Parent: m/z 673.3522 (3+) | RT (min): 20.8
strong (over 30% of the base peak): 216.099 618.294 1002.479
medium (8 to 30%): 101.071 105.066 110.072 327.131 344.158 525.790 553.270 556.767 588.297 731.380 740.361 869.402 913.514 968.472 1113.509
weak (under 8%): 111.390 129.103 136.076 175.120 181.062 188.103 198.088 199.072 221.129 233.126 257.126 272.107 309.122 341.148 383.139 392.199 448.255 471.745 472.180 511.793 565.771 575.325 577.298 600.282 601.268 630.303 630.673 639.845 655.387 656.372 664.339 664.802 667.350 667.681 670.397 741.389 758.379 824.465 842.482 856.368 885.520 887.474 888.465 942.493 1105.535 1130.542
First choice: ERGITIATAHVEYETATR (prob. 99%)
Calculated mass: 2017.0229 Da
Precursor error: +5.9 ppm
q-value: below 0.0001
Protein's organism: Nitratidesulfovibrio vulgaris
Peak assignments: y1 +R (175.120), y4 +TAT (448.255), y5 +E (577.298), y6 +Y (740.361), y7 +E (869.402), y8 +V (968.472), y9 +H (1105.535), y9^2 (553.270), y13^2 (731.380), b6 (670.397), b8 +AT (842.482), b9 +A (913.514), b10^2 +H (525.790), b11^2 +V (575.325), b12^2 +E (639.845), y11-H2O^2 (630.303), b8-H2O (824.465), a9 (885.520), parent-H2O^3 (667.350), parent-NH3^3 (667.681), Imm-H (110.072), Imm-Y (136.076)

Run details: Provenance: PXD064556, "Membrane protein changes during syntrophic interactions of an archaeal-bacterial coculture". The study covers Nitratidesulfovibrio vulgaris str. Hildenborough and Methanococcus maripaludis S2. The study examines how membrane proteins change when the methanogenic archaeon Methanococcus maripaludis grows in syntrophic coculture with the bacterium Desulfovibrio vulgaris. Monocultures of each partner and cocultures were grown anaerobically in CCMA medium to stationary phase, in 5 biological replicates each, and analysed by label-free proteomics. Experimental condition: material: whole cells; medium: CCMA medium, anaerobic, 37 °C; time: stationary phase. Protein digestion was performed with trypsin. Fragmentation by HCD; spectra measured on Orbitrap Exploris 480.